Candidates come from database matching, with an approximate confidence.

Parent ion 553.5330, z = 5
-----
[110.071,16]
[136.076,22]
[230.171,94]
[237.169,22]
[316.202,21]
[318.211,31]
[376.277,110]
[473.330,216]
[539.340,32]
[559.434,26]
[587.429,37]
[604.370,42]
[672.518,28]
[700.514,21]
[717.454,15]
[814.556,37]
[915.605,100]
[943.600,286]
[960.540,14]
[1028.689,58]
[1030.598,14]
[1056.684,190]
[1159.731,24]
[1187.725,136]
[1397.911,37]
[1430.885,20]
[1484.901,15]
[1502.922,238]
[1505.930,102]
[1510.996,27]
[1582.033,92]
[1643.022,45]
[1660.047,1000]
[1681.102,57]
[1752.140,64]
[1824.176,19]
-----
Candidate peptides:
- [TMT6plex]-QK[TMT6plex]LDPK[TMT6plex]IAVAAQNC[Carbamidomethyl]YK[TMT6plex] [high, 99%]
Modifications: a TMT 6/10/11-plex tag on the N-terminus, a TMT 6/10/11-plex tag on K2, a TMT 6/10/11-plex tag on K6, carbamidomethylation on C14 and a TMT 6/10/11-plex tag on K16; Molecular formula: C113[13C]16H215N27[15N]4O32S; Calculated mass: 2762.6288 Da; Error: -0.1 ppm; Cleavages seen: 8 of 15; Protein match: Triosephosphate isomerase (TPI1, P60174); Residues: 54-69
Peak assignments:
136.08  imm Y
230.17  whole tag
376.28  y1
539.34  y2
915.61  a4
943.60  b4
1397.91  b6
1511.00  b7
1582.03  b8
1681.10  b9
1752.14  b10

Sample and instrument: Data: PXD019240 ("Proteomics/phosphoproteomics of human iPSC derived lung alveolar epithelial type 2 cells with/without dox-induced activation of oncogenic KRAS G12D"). The biological source of the sample is Homo sapiens. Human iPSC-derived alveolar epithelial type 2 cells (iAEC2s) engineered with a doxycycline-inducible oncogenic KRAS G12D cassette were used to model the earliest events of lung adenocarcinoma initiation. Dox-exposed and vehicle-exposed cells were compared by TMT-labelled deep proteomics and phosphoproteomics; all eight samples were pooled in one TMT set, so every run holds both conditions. The sample: strain: iPSC line with NKX2-1 GFP and SFTPC tdTomato reporters; material: iPSC-derived alveolar epithelial type 2 cells; genotype: doxycycline-inducible KRAS G12D in AAVS1; extract: whole proteome; tmt mix: doxycycline vs vehicle. Digested with trypsin. The instrument was Q Exactive HF-X. Charge deconvolution was applied to those fragments whose charge was readable.